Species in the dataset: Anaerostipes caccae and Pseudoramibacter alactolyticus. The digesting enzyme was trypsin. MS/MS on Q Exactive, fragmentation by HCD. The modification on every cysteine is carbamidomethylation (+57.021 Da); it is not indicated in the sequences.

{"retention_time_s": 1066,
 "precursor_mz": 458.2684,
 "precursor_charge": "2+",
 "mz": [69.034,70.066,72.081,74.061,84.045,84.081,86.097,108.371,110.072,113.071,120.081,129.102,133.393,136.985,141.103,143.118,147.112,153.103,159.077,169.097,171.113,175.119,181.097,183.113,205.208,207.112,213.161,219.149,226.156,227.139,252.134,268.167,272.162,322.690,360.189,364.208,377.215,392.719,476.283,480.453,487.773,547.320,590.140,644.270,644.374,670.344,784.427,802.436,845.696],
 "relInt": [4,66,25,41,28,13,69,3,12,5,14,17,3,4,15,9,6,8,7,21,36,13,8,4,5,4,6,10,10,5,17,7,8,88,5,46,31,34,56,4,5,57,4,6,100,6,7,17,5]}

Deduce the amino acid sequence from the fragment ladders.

The uncharged mass of the precursor at m/z 458.2684 (2+) is 914.522 Da.

The y ions, taken from the C-terminus, build up from water plus a proton (19.018):
y1 175.119: +156.101 = R
y3 377.215: +202.096 = a gap, perhaps A + M, or T + T
y4 476.283: +99.068 = V
y5 547.320: +71.037 = A
y6 644.374: +97.054 = P
y8 802.436: +158.062 = a gap, perhaps A + S, or G + T
Taking the last y ion from MH+ leaves 113.09 = L/I

Series: b; read from: N-terminus; start: a proton (1.007):
b2 171.113: +170.106 = a gap, perhaps A + V, or G + L/I
b3 272.162: +101.049 = T

Across the two ladders, b 171.113 to the complement of y 802.436: 57.01 = G

Sequence with mass gaps: LGTPAV(202.096 Da)R. L = Leu or Ile.

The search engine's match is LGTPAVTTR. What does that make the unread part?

The gap of 202.096 is TT, calculated 202.095.
Total: 914.519 Da calculated, 914.522 Da from the precursor.

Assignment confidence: almost certain
Labelled peaks: {"70.07": "Imm-P", "72.08": "Imm-V", "74.06": "Imm-T", "86.10": "Imm-L/I", "141.10": "int(PA-CO)", "143.12": "a2", "153.10": "b2-H2O", "159.08": "int(GT)", "169.10": "int(PA)", "171.11": "b2", "175.12": "y1", "268.17": "int(PAV)", "272.16": "b3", "322.69": "y6++", "360.19": "y3-NH3", "364.21": "y7-H2O++", "377.22": "y3", "392.72": "y8-H2O++", "476.28": "y4", "547.32": "y5", "644.37": "y6", "784.43": "y8-H2O", "802.44": "y8"}